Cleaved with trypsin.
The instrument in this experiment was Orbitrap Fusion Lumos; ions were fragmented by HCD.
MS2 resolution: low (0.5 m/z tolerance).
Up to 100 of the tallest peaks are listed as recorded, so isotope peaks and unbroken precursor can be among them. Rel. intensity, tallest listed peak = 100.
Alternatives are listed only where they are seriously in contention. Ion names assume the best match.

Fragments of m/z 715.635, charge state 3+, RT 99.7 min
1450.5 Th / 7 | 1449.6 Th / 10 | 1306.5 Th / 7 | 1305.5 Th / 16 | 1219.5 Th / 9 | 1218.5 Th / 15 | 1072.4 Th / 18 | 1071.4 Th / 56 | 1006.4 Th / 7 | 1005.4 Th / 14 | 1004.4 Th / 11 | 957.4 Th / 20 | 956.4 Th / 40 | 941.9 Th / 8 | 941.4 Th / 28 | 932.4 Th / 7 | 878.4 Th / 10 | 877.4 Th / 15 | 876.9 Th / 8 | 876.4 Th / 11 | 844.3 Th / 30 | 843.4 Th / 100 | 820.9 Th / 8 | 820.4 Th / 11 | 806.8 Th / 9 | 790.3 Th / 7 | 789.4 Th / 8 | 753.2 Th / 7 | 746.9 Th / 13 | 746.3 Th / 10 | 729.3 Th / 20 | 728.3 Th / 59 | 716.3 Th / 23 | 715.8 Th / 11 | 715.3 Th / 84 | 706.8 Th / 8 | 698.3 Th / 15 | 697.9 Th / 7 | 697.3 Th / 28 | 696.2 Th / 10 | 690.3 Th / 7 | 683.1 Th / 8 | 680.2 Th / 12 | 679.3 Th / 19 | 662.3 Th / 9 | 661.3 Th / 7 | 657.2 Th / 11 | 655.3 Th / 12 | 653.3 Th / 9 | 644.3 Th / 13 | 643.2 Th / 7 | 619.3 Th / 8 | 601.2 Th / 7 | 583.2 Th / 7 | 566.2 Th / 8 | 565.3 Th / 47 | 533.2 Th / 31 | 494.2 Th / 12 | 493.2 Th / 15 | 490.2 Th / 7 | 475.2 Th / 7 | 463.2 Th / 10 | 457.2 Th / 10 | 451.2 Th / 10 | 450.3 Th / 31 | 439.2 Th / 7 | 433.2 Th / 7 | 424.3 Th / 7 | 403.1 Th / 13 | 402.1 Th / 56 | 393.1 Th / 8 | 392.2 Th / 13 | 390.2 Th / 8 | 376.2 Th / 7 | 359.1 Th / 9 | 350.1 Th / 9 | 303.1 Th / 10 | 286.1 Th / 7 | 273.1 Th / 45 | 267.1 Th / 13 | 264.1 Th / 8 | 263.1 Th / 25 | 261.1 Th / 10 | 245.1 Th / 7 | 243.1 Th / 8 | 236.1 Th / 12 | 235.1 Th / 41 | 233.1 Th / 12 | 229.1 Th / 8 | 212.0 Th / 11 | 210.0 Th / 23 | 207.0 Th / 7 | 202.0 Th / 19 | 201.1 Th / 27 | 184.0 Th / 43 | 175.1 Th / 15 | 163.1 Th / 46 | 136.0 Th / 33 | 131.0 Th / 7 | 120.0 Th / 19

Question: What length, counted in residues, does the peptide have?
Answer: Residues: 18.

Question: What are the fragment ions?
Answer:
mz,ion
120.0,F immonium
131.0,b1
136.0,Y immonium
175.1,y1
184.0,b2-H2O
245.1,a3
273.1,b3
286.1,y2-NH3
303.1,y2
402.1,b4
403.1,b4 isotope
433.2,y3-NH3
450.3,y3
451.2,y3 isotope
533.2,b5
565.3,y4
566.2,y4 isotope
644.3,y10-H2O 2+
653.3,y10 2+
728.3,y5
729.3,y5 isotope
753.2,b7
806.8,y13 2+
843.4,y6
844.3,y6 isotope
956.4,y7
957.4,y7 isotope
1071.4,y8
1072.4,y8 isotope
1218.5,y9
1219.5,y9 isotope
1305.5,y10
1306.5,y10 isotope
1449.6,y12
1450.5,y12 isotope

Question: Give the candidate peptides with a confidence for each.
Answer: (+43.01)-SAAEMYGSSFDLDYDFQR, probability 90%

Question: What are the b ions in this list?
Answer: b1, b3, b4, b5 and b7.

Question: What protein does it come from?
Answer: Isoform C1 of Heterogeneous nuclear ribonucleoproteins C1/C2 (HNRNPC, P07910-2), residues 100 to 117.

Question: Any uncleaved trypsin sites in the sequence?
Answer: It has none.